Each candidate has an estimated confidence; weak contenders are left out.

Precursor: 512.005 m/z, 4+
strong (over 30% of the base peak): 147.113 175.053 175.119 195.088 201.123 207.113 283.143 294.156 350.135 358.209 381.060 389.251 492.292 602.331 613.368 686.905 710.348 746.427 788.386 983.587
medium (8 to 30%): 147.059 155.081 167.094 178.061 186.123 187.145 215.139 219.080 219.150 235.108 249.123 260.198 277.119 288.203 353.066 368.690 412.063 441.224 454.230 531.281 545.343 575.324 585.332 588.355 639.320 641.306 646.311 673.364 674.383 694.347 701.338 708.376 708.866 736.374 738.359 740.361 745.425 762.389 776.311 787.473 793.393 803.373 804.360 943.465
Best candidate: GHVFAEEQRPGTPM(+15.99)MTLK (75%) / GHVFAEEQRPGTPMM(+15.99)TLK (25%)
The site of the modification is ambiguous.
Organism: Ectocarpus siliculosus
Fragment assignments under the best match: y1 at 147.11, a2 at 167.09, b2 at 195.09, y2 at 260.20, b3 at 294.16, y6++ at 368.69, b4 at 441.22, y5-CH4SO at 575.32, y5 at 639.32, b6 at 641.31, b12-H2O++ at 646.31, y12-NH3++ at 694.35, y6 at 736.37

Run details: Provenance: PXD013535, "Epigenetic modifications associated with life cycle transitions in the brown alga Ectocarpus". The biological source of the sample is Ectocarpus siliculosus. For digestion, trypsin was used. Peptides were fragmented with HCD and the spectra were recorded on Q Exactive HF-X.